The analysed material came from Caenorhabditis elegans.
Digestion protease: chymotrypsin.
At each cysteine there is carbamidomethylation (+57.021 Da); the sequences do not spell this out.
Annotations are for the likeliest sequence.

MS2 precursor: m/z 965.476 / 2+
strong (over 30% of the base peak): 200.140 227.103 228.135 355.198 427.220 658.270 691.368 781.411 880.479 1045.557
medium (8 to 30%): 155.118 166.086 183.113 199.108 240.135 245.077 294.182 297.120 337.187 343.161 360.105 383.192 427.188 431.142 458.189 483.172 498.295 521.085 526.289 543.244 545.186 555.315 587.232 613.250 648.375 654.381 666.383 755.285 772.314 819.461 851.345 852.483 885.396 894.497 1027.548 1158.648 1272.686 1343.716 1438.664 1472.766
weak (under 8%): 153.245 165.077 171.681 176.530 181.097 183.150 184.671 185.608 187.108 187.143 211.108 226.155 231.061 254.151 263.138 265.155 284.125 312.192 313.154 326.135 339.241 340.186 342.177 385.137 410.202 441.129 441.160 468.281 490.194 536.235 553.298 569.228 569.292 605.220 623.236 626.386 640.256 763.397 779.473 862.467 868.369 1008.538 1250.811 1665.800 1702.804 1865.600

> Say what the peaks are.
y(1) = 166.086, y(2) = 265.155, y(6) = 691.368, y(7) = 819.461, y(9) = 1045.557, y(10) = 1158.648, y(11) = 1272.686, y(12) = 1343.716, y(13) = 1472.766, b(2) = 228.135, b(3) = 343.161, b(4) = 458.189, b(5) = 587.232, b(6) = 658.270, b(7) = 772.314, b(8) = 885.396, b(15) = 1665.800, y(9)-H2O = 1027.548, b(2)-NH3 = 211.108, b(3)-NH3 = 326.135, b(4)-NH3 = 441.160, b(6)-H2O = 640.256, b(7)-NH3 = 755.285, b(8)-NH3 = 868.369, a(2) = 200.140, internal PTL-H2O = 294.182, internal PTL = 312.192, internal PEK-H2O = 337.187, internal LPE = 340.186, internal PEK = 355.198, internal DDE = 360.105, internal PTLD = 427.220, internal DDEA = 431.142, internal LPEK = 468.281, internal PTLDV = 526.289, internal PEKPT = 553.298, internal PEKPTL = 666.383

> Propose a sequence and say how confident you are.
#1 NIDDEANLPEKPTLDVF (0.99)

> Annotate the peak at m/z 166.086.
m/z 166.086 represents y(1), namely the last residue (F), charge 1+.

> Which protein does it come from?
39S ribosomal protein L1, mitochondrial (mrpl-1, Q7KPW7), residues 86 to 102.

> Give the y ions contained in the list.
y1, y2, y6, y7, y9, y10, y11, y12 and y13.

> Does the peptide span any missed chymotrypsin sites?
1, namely after L14.